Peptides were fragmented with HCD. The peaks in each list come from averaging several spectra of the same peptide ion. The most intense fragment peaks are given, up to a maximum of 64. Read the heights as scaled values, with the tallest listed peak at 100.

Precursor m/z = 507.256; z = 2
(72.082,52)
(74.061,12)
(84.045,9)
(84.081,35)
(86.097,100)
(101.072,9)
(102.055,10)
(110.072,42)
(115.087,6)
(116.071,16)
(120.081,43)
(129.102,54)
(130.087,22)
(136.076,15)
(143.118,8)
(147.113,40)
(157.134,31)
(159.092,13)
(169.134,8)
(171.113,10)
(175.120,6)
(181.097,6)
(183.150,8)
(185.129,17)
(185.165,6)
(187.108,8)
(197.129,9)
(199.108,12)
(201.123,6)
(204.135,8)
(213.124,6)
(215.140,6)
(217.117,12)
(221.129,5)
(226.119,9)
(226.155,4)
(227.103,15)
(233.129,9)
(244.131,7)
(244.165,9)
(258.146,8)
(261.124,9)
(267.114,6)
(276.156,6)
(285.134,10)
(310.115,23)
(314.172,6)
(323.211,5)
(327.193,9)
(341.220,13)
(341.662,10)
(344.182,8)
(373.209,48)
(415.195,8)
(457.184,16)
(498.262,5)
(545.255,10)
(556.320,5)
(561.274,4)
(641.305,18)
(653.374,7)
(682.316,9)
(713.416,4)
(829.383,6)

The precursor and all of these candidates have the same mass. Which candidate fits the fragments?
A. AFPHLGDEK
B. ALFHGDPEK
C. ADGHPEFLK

Answer: B, ALFHGDPEK. The counts of b and y ions that match are 3 for A, 10 for B and 1 for C.

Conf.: 99%
Ion assignments: 84.045 imm E-H2O, 84.081 imm K-NH3, 86.097 imm L/I, 102.055 imm E, 110.072 imm H, 120.081 imm F, 129.102 y1-H2O, 130.087 y1-NH3, 147.113 y1, 157.134 a2, 185.129 b2, 199.108 internal PE-CO, 227.103 internal PE, 258.146 y2-H2O, 276.156 y2, 285.134 internal FH, 310.115 internal HGD, 341.662 y6^2, 373.209 y3, 415.195 y7^2, 457.184 internal FHGD, 545.255 y5, 641.305 b6, 682.316 y6, 829.383 y7